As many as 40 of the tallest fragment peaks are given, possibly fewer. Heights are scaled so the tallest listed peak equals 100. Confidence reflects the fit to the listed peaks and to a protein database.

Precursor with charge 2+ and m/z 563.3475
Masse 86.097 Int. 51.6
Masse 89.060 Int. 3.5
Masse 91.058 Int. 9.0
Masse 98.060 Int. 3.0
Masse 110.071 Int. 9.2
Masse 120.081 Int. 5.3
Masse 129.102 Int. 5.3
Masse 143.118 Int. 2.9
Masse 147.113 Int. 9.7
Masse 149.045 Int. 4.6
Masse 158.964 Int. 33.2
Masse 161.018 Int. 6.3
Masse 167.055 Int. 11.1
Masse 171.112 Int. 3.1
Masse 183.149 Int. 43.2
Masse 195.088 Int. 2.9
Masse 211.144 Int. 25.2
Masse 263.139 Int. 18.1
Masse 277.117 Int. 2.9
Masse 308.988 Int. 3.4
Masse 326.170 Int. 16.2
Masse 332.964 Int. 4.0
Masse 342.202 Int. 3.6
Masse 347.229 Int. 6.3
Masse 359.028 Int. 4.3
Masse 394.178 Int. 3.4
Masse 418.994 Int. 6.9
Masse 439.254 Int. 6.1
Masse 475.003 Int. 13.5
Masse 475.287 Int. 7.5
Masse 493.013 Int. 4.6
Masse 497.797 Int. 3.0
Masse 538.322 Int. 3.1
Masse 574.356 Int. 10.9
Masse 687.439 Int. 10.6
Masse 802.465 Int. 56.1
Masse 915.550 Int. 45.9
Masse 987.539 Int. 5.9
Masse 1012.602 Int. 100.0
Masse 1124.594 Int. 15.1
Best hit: LPLDLVQSLK 99%
Modifications: none | Elemental formula: C52H92N12O15 | Matched intensity: 70% | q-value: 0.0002 | Protein: Peptide/opine/nickel ABC uptake transporter, substrate-binding protein (NCAV_0776, A0A2K5AQR5) | Position in protein: 76-85 | Species: Candidatus Nitrosocaldus | Neutral mass: 1124.680 Da
Peak labels: 1012.60 -> y9, 802.47 -> y7, 86.10 -> imm. L/I, 915.55 -> y8, 183.15 -> a2, 211.14 -> b2, 326.17 -> internal PLD, 574.36 -> y5, 687.44 -> y6, 147.11 -> y1, 475.29 -> y4, 347.23 -> y3, 439.25 -> b4, 129.10 -> y1-18, 342.20 -> internal LDL, 538.32 -> internal PLDLV, 497.80 -> y9-18^2

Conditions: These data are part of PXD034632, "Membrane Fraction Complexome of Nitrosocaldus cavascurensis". The sample analysed here came from Candidatus Nitrosocaldus cavascurensis. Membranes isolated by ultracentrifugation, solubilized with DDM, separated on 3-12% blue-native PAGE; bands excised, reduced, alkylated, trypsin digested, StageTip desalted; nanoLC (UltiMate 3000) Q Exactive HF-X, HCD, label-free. The sample: material: cell membrane fraction; medium: freshwater medium with 1 mM ammonium chloride and 1 mM pyruvate; setting: bioreactor batch culture at 68 °C, pH 7.0; extract: n-dodecyl-beta-D-maltoside solubilized membrane proteins, blue-native PAGE gel bands. The sample was digested using trypsin. Fragments with a clear isotope pattern were recalculated as singly charged ions.